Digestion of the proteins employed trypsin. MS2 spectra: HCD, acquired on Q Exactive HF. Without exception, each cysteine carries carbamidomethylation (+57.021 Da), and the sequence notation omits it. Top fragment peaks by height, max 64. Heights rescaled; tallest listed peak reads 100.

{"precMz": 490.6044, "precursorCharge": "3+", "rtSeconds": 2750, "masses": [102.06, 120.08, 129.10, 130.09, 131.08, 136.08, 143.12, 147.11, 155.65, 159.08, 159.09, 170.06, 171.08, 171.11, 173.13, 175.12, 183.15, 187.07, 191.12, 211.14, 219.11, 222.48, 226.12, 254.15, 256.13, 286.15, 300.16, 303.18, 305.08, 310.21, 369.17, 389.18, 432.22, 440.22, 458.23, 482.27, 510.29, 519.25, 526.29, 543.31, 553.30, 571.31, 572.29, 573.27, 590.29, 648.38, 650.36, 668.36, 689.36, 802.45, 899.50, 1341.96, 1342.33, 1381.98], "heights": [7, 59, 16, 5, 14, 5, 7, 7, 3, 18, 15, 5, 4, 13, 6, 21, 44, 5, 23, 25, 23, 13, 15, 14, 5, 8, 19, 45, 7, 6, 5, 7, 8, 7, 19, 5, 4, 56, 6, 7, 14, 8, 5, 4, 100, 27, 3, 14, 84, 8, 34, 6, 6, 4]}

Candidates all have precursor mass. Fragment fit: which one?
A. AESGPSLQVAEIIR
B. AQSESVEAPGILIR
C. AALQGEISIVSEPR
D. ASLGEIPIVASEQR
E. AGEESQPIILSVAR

D

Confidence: 0.99
Ion assignments: 102.06 imm(E), 131.08 a2, 143.12 internal-LG-CO, 159.08 b2, 171.11 internal-LG, 175.12 y1, 183.15 internal-IP-CO, 187.07 internal-GE, 211.14 internal-IP, 254.15 b3-H2O, 286.15 y2-NH3, 300.16 internal-LGE, 303.18 y2, 310.21 internal-PIV, 432.22 y3, 440.22 b5-H2O, 458.23 b5, 519.25 y4, 543.31 a6, 553.30 b6-H2O, 571.31 b6, 573.27 y5-NH3, 590.29 y5, 650.36 b7-H2O, 668.36 b7, 689.36 y6, 802.45 y7, 899.50 y8